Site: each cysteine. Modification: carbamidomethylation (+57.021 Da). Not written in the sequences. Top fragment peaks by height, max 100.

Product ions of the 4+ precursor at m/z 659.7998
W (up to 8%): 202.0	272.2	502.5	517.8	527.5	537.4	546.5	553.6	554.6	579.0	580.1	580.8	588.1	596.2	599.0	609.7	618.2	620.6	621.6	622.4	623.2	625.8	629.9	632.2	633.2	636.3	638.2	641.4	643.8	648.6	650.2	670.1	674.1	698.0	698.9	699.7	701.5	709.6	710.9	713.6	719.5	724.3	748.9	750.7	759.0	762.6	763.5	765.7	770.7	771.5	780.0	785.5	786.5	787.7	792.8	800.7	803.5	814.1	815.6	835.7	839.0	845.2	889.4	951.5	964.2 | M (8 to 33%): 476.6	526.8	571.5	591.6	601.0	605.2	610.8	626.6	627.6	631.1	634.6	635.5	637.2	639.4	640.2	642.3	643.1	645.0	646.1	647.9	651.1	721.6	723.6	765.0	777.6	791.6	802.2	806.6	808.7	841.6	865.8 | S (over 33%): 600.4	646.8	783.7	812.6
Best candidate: NSS[Phospho]PRSPTNSSEIFTPAHEENVR
Chance of being right: 50%
Could also be: NSSPRS[Phospho]PTNSSEIFTPAHEENVR (confidence 35%); NS[Phospho]SPRSPTNSSEIFTPAHEENVR (confidence 5%)
Source protein: Mapk-regulated corepressor-interacting protein 1 (Mcrip1, Q3UGS4)
Annotated peaks (top candidate):
783.7,y6
476.6,y8^2
600.4,y10^2
721.6,y12^2
765.0,y13^2
808.7,y14^2
865.8,y15^2
812.6,y21^3
806.6,b7
635.5,precursor-H3PO4^4

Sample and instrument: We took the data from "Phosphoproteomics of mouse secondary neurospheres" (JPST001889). Taxon: Mus musculus. Recorded for this sample: material: secondary neurospheres (neural stem cells). The digestion used trypsin. MS used: LTQ Orbitrap. MS2 resolution: low (0.5 m/z tolerance).